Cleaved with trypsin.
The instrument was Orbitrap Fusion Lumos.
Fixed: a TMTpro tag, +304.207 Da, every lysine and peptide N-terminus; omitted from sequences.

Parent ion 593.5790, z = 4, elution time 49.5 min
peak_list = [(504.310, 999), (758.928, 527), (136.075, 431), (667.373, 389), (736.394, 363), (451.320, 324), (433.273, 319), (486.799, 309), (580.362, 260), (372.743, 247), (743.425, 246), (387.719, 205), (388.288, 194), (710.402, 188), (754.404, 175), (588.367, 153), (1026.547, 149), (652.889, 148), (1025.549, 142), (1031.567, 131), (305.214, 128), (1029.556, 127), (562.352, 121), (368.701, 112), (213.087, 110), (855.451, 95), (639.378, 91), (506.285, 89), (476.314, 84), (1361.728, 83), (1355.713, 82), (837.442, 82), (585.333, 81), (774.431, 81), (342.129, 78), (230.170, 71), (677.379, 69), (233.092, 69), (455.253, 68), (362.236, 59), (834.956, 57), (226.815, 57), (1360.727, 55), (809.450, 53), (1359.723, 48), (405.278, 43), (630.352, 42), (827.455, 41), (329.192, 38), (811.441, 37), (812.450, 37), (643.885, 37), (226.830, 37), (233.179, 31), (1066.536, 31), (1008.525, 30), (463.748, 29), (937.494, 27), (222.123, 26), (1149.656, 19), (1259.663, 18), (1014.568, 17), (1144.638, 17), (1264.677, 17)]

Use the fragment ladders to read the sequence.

Neutral precursor mass: 2370.287 Da, from m/z 593.5790 at charge 4+.

The y series is read from the C-terminus and starts from water plus a proton (19.018):
y1 451.320: +432.302 = K(+304.21)
y2 580.362: +129.042 = E
y3 743.425: +163.063 = Y
Remaining mass between the last y ion and MH+: 1627.87 = an unassigned stretch

b ions read from the N-terminal end; the starting point is a proton (1.007):
b1 362.236: +361.229 = G with the terminal +304.21
b2 433.273: +71.037 = A
b3 504.310: +71.037 = A
b4 667.373: +163.063 = Y
b5 754.404: +87.031 = S
b6 855.451: +101.047 = T

From b 855.451, y 743.425 and the neutral mass: 773.43 = an unassigned stretch

What the steps support is GAAYST<773.43>YEK; they leave the rest open.

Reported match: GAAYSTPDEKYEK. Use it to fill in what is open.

PDEK(+304.21) weighs 773.424, for the gap of 773.43.
The whole peptide comes to 2370.289 Da, against 2370.287 measured.

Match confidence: 99%
Identified fragments: 136.08 -> immonium Y, 213.09 -> PD internal, 305.21 -> tag ion, 342.13 -> PDE internal, 362.24 -> b1, 405.28 -> a2, 433.27 -> b2, 451.32 -> y1, 476.31 -> a3, 504.31 -> b3, 506.29 -> y7^3, 562.35 -> y2-18, 580.36 -> y2, 588.37 -> y4^2, 639.38 -> a4, 643.89 -> y5-18^2, 652.89 -> y5^2, 667.37 -> b4, 677.38 -> DEK internal, 710.40 -> y6^2, 736.39 -> b5-18, 743.43 -> y3, 754.40 -> b5, 758.93 -> y7^2, 774.43 -> PDEK internal, 809.45 -> y8^2, 827.46 -> a6, 837.44 -> b6-18, 855.45 -> b6, 937.49 -> PDEKY internal, 1066.54 -> PDEKYE internal